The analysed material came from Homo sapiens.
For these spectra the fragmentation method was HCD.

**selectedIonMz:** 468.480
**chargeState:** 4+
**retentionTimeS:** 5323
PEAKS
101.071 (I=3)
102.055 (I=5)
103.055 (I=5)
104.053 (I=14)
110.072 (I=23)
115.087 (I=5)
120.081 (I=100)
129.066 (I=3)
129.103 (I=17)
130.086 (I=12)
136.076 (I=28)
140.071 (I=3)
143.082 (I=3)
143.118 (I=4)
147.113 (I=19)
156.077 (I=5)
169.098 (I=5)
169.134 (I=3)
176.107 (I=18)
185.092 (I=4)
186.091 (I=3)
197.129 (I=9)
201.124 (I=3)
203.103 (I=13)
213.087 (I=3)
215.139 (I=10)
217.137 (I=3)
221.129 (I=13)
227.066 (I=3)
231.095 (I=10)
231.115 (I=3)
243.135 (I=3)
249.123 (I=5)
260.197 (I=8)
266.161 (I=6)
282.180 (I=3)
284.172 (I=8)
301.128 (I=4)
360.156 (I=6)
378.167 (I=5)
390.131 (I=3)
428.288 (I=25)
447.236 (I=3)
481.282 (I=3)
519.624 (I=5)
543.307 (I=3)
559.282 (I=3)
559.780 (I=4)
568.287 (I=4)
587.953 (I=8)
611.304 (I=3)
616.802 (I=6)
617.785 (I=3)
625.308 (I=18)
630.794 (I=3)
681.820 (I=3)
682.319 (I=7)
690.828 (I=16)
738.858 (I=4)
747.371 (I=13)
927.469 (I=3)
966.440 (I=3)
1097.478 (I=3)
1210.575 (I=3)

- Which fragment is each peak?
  {"y1+ +K": 147.113, "y2+ +H": 284.172, "y3+ +Y": 447.236, "y8++": 568.287, "y9++ +N": 625.308, "y10++ +M": 690.828, "y11++ +I": 747.371, "b2+ +FT": 249.123, "b3+ +E": 378.167, "y1-H2O+": 129.103, "y1-NH3+": 130.086, "y2-H2O+": 266.161, "y8-H2O++": 559.282, "y10-H2O++": 681.820, "y10-NH3++": 682.319, "y11-NH3++": 738.858, "b2-H2O+": 231.115, "b3-H2O+": 360.156, "b10-NH3++": 630.794, "a2+": 221.129, "internal EI-CO": 215.139, "internal EI": 243.135, "internal YH": 301.128, "immonium Q": 101.071, "immonium E": 102.055, "immonium M": 104.053, "immonium H": 110.072, "immonium F": 120.081, "immonium Y": 136.076, "y8-H2O++ 13C": 559.780}

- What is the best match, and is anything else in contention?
  FTEIMNQREQFYHK (confident, 99%)

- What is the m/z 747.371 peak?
  Ion y11++ is the peak at m/z 747.371: the last 11 residues (IMNQREQFYHK), charge 2+.

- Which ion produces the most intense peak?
  The signal at m/z 120.081 corresponds to immonium F, namely the immonium ion of phenylalanine.